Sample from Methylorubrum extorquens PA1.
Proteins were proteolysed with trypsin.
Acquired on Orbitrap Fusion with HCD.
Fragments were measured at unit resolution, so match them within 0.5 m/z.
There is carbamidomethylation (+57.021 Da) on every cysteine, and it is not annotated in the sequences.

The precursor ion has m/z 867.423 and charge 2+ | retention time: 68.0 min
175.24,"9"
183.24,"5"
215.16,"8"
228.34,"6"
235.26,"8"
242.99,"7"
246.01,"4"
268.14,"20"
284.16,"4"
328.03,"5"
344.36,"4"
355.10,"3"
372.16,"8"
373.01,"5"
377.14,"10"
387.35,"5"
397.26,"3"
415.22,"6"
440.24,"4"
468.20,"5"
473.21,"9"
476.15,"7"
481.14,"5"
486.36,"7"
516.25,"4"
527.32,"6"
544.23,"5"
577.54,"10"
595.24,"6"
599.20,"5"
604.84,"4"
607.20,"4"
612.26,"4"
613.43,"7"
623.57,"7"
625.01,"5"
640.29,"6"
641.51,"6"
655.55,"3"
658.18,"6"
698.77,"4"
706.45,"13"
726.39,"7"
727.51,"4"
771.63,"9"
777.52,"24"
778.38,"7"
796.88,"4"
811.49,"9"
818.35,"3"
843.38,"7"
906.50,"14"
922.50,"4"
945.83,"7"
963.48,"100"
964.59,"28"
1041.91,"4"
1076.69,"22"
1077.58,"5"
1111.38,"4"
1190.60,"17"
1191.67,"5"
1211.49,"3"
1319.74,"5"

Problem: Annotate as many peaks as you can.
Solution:
- 175.24: y1
- 377.14: y3
- 476.15: y4
- 577.54: y5
- 706.45: y6
- 777.52: y7
- 906.50: y8
- 963.48: y9
- 1076.69: y10
- 1190.60: y11
- 1319.74: y12
- 415.22: b4
- 544.23: b5
- 771.63: b7
- 228.34: y2-H2O
- 473.21: y9-H2O(2+)
- 268.14: b3-H2O
- 397.26: b4-H2O
- 640.29: b6-H2O
- 811.49: b8-NH3
- 387.35: a4
- 516.25: a5
- 778.38: y7 iso1
- 964.59: y9 iso1
- 1077.58: y10 iso1
- 1191.67: y11 iso1

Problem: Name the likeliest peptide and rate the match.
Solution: ATLEENIGEAETVMAR
P(correct): 99%

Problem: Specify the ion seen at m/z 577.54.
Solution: m/z 577.54 is y5: the last 5 residues (TVMAR), charge 1+.